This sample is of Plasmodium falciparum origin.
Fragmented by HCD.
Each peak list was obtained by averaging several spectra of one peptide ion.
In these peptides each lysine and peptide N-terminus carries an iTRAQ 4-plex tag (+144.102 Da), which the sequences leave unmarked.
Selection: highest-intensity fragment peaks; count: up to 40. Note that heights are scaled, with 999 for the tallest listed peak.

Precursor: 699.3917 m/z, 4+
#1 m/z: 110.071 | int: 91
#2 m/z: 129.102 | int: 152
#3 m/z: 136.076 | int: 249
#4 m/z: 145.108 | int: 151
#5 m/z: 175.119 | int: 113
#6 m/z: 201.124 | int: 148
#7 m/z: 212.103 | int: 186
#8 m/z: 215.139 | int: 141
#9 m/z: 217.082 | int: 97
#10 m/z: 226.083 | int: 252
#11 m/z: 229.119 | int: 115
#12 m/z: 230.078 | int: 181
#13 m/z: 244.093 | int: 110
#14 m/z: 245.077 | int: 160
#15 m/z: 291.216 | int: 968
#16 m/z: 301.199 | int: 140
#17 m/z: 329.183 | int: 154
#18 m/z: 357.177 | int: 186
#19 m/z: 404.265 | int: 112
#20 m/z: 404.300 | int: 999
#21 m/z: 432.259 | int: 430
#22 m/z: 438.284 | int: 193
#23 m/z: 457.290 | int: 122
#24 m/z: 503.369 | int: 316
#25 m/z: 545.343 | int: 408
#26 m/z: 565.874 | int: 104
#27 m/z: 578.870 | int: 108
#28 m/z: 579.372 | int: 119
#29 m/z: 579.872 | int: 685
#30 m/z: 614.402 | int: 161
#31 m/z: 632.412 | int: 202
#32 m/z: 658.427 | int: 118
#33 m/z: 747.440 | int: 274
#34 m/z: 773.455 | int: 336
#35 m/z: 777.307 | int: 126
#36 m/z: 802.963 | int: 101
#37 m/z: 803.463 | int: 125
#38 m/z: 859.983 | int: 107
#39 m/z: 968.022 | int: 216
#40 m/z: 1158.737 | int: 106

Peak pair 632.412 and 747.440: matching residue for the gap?
The distance between the peaks is 115.028, which fits the residue mass of aspartate (D), 115.027.

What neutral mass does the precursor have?
Applying (m/z − 1.00728) × 4 yields 2793.538 Da.

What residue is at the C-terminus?
Lysine [K].

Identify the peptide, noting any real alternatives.
SSLIIDIKPYGENTDLDEVLK
Probability: 0.99

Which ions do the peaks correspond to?
immonium Y 136.076; cleaved tag 145.108; int(SL) 201.124; int(TD) 217.082; int(EN-H2O) 226.083; int(ID) 229.119; int(EN) 244.093; int(DE) 245.077; y1 291.216; a3 404.265; y2 404.300; b3 432.259; y3 503.369; b4 545.343; b8²⁺ 579.872; y4-H2O 614.402; y4 632.412; b5 658.427; y5 747.440; b6 773.455; b12²⁺ 802.963; b12²⁺ isotope 803.463; b13²⁺ 859.983; b15²⁺ 968.022; b8 1158.737

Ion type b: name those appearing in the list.
b3, b4, b5, b6, b8, b12, b13 and b15.